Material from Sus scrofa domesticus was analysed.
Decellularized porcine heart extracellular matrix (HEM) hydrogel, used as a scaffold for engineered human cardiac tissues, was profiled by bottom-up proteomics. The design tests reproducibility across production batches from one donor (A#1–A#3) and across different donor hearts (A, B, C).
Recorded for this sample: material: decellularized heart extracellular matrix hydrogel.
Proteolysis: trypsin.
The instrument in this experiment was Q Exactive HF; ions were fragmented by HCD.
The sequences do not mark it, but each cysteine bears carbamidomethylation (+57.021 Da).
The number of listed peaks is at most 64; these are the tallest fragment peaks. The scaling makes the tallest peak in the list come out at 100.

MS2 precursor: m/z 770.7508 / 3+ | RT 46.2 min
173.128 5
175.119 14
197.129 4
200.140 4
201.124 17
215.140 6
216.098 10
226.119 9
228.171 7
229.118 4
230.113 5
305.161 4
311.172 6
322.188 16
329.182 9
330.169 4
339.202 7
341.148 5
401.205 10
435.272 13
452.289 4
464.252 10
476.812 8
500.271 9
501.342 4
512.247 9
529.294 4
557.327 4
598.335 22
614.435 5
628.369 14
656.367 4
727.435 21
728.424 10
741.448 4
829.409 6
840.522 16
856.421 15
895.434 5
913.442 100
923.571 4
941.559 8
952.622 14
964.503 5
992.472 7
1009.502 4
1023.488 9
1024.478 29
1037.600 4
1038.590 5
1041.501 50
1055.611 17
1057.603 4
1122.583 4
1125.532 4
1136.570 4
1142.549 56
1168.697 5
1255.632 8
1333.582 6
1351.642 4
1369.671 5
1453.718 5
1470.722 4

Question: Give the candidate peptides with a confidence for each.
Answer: VKSLEAVITNLTQGEEYLFR 0.99

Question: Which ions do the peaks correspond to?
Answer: int(SL-CO) (173.128) | y1+ (175.119) | int(IT-H2O) (197.129) | int(SL) (201.124) | int(IT) (215.140) | int(TN) (216.098) | b2+ (228.171) | int(TQ) (230.113) | y2-NH3+ (305.161) | int(ITN-H2O) (311.172) | y2+ (322.188) | int(ITN) (329.182) | int(SLE) (330.169) | int(SLEA) (401.205) | y3+ (435.272) | y8-H2O++ (512.247) | b5+ (557.327) | y4+ (598.335) | b6+ (628.369) | b7+ (727.435) | b8+ (840.522) | y6+ (856.421) | y7-H2O+ (895.434) | y7+ (913.442) | y8-H2O+ (1023.488) | y8-NH3+ (1024.478) | b10-H2O+ (1037.600) | b10-NH3+ (1038.590) | y8+ (1041.501) | b10+ (1055.611) | y9-NH3+ (1125.532) | y9+ (1142.549) | b11+ (1168.697) | y10+ (1255.632) | y11+ (1369.671) | y12+ (1470.722)

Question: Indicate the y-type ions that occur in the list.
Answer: y1, y2, y3, y4, y6, y7, y8, y9, y10, y11 and y12.

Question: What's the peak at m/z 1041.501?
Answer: The signal at m/z 1041.501 is annotated y8+: the last 8 residues (QGEEYLFR), charge 1+.

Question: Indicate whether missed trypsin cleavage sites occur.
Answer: n = 1; after K2.

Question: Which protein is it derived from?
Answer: Titin (A0A480SN35), residues 17958 to 17977 (shared; other genes: 20).